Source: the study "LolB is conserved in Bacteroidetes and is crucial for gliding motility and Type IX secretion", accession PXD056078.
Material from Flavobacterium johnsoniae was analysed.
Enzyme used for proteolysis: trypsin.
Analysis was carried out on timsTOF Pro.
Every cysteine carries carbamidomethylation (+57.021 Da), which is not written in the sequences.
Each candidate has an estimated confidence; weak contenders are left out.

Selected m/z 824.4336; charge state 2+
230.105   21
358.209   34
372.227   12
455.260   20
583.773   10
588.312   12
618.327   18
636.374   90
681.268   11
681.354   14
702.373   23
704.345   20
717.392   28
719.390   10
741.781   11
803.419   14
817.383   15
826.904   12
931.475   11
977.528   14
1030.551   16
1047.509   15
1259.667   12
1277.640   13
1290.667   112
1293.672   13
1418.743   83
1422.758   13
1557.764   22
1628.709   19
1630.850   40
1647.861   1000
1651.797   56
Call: TQKPYVEVETTPQK
Assignment confidence: 0.99
Modified residues: none
Formula: C73H118N18O25
Error: +0.7 ppm
Bond coverage: 7 of 13
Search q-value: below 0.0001
Species: Flavobacterium johnsoniae
Order not fixed by the main ion series: T1-Q2, E7-T10, P12-K14
Ion assignments:
230.105   21 = n/a
358.209   34 = b3
372.227   12 = y3
455.260   20 = b4
583.773   10 = n/a
588.312   12 = b10^2+
618.327   18 = b5
636.374   90 = n/a
681.268   11 = n/a
681.354   14 = n/a
702.373   23 = n/a
704.345   20 = n/a
717.392   28 = b6
719.390   10 = n/a
741.781   11 = n/a
803.419   14 = n/a
817.383   15 = n/a
826.904   12 = n/a
931.475   11 = y8
977.528   14 = n/a
1030.551   16 = y9
1047.509   15 = n/a
1259.667   12 = n/a
1277.640   13 = n/a
1290.667   112 = y11
1293.672   13 = n/a
1418.743   83 = y12
1422.758   13 = n/a
1557.764   22 = n/a
1628.709   19 = n/a
1630.850   40 = n/a
1647.861   1000 = parent
1651.797   56 = n/a